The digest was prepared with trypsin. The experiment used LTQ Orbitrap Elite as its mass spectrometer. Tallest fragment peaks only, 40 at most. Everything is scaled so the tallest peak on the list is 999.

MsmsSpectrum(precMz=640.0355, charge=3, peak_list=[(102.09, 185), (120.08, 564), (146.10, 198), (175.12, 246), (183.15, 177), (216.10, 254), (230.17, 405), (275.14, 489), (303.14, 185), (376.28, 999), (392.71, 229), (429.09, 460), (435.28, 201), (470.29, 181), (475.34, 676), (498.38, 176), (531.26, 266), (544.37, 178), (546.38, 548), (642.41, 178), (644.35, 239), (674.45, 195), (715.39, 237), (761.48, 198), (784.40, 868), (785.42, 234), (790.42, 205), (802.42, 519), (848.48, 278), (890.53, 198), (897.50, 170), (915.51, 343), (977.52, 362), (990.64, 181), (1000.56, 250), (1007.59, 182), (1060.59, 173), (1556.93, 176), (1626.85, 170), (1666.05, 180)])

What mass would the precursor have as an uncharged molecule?
1917.085 Da, the result of (m/z minus 1.00728) times 3.

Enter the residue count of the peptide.
Number of residues: 14.

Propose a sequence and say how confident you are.
[+229.1629]-ADDLASLLESQAVK[+229.1629] (0.99)

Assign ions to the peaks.
internal SQ at 216.10, cleaved tag at 230.17, y1 at 376.28, y2 at 475.34, b3 at 531.26, y3 at 546.38, b4 at 644.35, y4 at 674.45, b5 at 715.39, y5 at 761.48, b6-H2O at 784.40, b6 at 802.42, y6 at 890.53, b7-H2O at 897.50, b7 at 915.51

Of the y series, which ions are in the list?
y1, y2, y3, y4, y5 and y6.

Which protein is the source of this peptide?
FA complementation group I (Fanci, D3Z840), residues 26 to 39.

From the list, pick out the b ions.
b3, b4, b5, b6 and b7.